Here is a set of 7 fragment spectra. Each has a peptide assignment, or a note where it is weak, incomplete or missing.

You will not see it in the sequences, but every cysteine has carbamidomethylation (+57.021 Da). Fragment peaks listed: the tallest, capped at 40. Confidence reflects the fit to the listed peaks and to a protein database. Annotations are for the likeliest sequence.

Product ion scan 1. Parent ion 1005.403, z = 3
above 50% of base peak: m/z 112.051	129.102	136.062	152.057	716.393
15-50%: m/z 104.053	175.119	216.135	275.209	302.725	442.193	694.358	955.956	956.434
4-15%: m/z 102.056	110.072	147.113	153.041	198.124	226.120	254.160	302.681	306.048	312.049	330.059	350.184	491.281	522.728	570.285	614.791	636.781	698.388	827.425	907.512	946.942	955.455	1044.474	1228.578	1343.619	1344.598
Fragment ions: none made
Best candidate: unknown
Neutral mass: 3013.187 Da

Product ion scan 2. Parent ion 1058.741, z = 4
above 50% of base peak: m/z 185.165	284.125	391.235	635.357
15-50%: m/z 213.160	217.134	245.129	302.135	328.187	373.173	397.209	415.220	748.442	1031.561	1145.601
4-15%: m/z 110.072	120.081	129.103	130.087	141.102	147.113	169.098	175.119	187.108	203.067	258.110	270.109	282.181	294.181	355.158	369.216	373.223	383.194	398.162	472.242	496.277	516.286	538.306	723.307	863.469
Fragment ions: none made
Best candidate: unknown
Neutral mass: 4230.935 Da

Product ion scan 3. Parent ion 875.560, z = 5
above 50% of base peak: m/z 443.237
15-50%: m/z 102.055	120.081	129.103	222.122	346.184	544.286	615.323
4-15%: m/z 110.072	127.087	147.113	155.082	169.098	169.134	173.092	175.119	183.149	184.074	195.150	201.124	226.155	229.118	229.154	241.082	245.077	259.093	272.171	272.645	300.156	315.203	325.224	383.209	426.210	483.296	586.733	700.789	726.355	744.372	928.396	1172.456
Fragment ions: none made
Best candidate: unassigned
Neutral mass: 4372.764 Da

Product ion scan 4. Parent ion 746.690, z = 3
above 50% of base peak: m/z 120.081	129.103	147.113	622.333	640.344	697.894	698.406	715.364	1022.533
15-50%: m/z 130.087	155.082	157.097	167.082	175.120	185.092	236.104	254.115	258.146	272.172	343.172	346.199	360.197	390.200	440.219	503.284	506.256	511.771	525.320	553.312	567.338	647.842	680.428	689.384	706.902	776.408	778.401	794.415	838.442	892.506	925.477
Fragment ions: 147.113 [y_1 +K], 838.442 [y_7], 925.477 [y_8 +S], 1022.533 [y_9 +P], 511.771 [y_9 2+], 343.172 [b_3 +RGE], 440.219 [b_4 +P], 553.312 [b_5 +I], 640.344 [b_6 +S], 794.415 [b_8 +PG], 129.103 [y_1-H2O], 130.087 [y_1-NH3], 622.333 [b_6-H2O], 360.197 [b_7-H2O 2+], 776.408 [b_8-H2O], 525.320 [a_5], 155.082 [int(PG)], 157.097 [int(SP-CO)], 167.082 [int(SP-H2O)], 185.092 [int(SP)], 120.081 [imm(F)]
Best candidate: RGEPISPGPS(ph)SAPSSFSWAIK
P(correct): 45%
Other possibilities: RGEPISPGPSS(ph)APSSFSWAIK - 40%
Too few site-determining ions to place the modification firmly.
Neutral mass: 2237.048 Da

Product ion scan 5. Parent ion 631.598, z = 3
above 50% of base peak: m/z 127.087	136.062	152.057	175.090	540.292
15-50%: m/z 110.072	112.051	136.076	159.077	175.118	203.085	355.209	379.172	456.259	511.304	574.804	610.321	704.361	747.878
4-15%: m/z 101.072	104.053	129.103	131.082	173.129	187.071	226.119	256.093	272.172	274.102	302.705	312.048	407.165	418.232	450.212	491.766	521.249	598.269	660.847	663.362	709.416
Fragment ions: 175.118 [y_1 +R], 272.172 [y_2 +P], 456.259 [y_4 +PS], 709.416 [y_6 +PR], 355.209 [y_6 2+], 203.085 [b_2 +AM], 418.232 [y_8-H3PO4 2+], 491.766 [y_9-H3PO4 2+], 540.292 [y_10-H3PO4 2+], 175.090 [a_2], 407.165 [int(MSST)], 104.053 [imm(M)]
Best candidate: AMSSTAS(ph)PFGS(ph)PRPSPR
P(correct): 45%
Other possibilities: AMS(ph)STASPFGS(ph)PRPSPR - 25%; AMSS(ph)TASPFGS(ph)PRPSPR - 15%; AMSST(ph)ASPFGS(ph)PRPSPR - 10%
Too few site-determining ions to place the modification firmly.
Neutral mass: 1891.772 Da

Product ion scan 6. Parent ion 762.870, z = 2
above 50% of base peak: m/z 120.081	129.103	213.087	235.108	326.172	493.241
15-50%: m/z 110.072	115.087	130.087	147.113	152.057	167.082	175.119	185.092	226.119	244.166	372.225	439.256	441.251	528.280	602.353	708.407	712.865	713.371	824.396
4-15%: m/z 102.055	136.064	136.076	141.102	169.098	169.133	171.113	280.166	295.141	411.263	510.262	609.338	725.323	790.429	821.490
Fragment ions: 147.113 [y_1 +K], 372.225 [y_3 +PQ], 725.323 [y_6 +VSS(ph)], 824.396 [y_7 +V], 129.103 [y_1-H2O], 130.087 [y_1-NH3], 441.251 [y_4-H3PO4], 528.280 [y_5-H3PO4], 235.108 [a_2], 326.172 [int(PDL)], 439.256 [int(PDLL)], 120.081 [imm(F)]
Best candidate: DFPDLLVVSS(ph)PQK
P(correct): 90%
Other possibilities: DFPDLLVVS(ph)SPQK - 5%
Too few site-determining ions to place the modification firmly.
Backbone bonds with an ion: 4 of 12 | Neutral mass: 1523.725 Da

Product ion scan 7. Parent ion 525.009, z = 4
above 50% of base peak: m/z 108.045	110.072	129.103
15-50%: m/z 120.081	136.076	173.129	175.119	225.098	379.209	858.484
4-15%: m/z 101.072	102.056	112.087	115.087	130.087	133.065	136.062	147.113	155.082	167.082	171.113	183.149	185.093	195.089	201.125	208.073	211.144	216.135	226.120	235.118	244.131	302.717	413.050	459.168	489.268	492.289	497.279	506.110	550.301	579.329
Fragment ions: none made
Best candidate: unknown
Neutral mass: 2096.007 Da

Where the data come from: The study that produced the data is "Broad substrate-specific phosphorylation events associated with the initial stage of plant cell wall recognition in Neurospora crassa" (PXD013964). Biological source: Neurospora crassa. Analysis was carried out on Q Exactive.